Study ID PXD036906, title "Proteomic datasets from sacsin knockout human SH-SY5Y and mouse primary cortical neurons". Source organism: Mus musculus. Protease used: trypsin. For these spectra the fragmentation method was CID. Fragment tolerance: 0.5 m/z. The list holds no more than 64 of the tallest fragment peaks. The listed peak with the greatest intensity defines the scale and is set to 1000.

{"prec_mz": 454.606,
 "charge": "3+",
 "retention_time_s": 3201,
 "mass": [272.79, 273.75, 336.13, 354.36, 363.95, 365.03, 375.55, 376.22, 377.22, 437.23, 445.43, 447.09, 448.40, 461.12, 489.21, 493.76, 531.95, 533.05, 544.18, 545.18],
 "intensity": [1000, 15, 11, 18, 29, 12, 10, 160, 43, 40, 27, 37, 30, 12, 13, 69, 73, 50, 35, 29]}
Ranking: {"(tmt)-EQVSEAIK(tmt)": 0.90}
Monoisotopic mass: 1360.7968 Da; Matched intensity: 14%; Bond coverage: 2 of 7; Protein match: Microtubule-actin cross-linking factor 1, isoforms 1/2/3/4 (Macf1, Q9QXZ0); Taxon: Mus musculus; Residues whose order the peaks leave open: E1-A6
Assignments: y1+ (376.22), b6++ (437.23), y1+ 13C (377.22)